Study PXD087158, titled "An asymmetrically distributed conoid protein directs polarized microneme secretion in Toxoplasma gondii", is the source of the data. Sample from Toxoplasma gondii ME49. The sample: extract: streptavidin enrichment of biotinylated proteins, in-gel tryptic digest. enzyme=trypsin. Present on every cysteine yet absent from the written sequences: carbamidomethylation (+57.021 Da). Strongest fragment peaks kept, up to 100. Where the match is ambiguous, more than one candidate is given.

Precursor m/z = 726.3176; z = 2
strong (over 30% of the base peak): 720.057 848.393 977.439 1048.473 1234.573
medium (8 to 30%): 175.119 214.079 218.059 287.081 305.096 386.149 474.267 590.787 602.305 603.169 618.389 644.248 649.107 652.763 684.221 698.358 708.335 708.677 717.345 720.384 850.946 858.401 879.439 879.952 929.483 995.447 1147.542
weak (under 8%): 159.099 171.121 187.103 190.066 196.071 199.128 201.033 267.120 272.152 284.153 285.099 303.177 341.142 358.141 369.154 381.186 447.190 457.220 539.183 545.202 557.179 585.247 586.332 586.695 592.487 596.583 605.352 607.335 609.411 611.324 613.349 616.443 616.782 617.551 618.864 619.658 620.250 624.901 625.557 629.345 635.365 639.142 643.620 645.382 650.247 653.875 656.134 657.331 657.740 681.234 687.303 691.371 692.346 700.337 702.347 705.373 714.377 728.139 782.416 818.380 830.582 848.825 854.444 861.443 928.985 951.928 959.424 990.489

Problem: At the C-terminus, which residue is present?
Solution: Arginine, symbol R.

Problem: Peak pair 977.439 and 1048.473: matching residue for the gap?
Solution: gap=71.034; residue=alanine (A); residue mass=71.037

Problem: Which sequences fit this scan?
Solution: GCSVAEMDQGLER
Reliability: confident, 99%

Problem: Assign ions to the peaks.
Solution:
mz,ion
175.119,y1
474.267,y4
848.393,y7
977.439,y8
1048.473,y9
1147.542,y10
1234.573,y11
218.059,b2
959.424,y8-H2O
287.081,b3-H2O
386.149,b4-H2O
190.066,a2

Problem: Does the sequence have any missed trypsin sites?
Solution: No missed cleavages.

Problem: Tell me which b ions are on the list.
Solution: b2.

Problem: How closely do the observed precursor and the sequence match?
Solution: Theoretical m/z 726.3163; mass error +1.8 ppm.

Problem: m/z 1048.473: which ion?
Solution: It is y9 at m/z 1048.473: the last 9 residues (AEMDQGLER), charge 1+.